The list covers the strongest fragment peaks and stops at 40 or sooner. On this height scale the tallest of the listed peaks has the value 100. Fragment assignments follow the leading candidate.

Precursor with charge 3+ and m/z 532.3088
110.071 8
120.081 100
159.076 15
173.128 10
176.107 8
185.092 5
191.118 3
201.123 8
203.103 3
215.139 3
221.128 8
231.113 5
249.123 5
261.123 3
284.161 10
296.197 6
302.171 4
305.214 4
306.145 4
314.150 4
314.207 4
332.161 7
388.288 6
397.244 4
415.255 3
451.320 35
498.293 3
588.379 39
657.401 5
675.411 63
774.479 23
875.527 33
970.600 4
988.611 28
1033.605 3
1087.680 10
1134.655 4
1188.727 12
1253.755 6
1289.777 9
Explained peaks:
mz,ion
451.32,y1
588.38,y2
675.41,y3
774.48,y4
875.53,y5
988.61,y6
1087.68,y7
1188.73,y8
1289.78,y9
159.08,b2
306.15,b3
657.40,y3-H2O
970.60,y6-H2O
173.13,internal TV-CO
185.09,internal TT-H2O
201.12,internal TV
203.10,internal TT
215.14,internal LT
221.13,internal FT-CO
231.11,internal FT-H2O
249.12,internal FT
284.16,internal TTV-H2O
296.20,internal TVL-H2O
302.17,internal TTV
314.21,internal TVL
415.26,internal TTVL
110.07,imm(H)
120.08,imm(F)
305.21,cleaved tag
Top hit: SAFTTVLTVSHK(+304.21)
Certainty: 99%
Lower-ranked matches: n/a
Formula: C66[13C]7H120N16[15N]2O21 | Error: -0.3 ppm | Measured neutral mass: 1593.905 Da | Order taken from the database: S1-A2

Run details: This sample is of Rattus norvegicus origin. Experimental condition: material: hippocampus; time: young adult (8 weeks old at start); tmt mix: ethanol gavage and water gavage rats; fraction: 8. The digestion used trypsin. Data were collected on Q Exactive HF.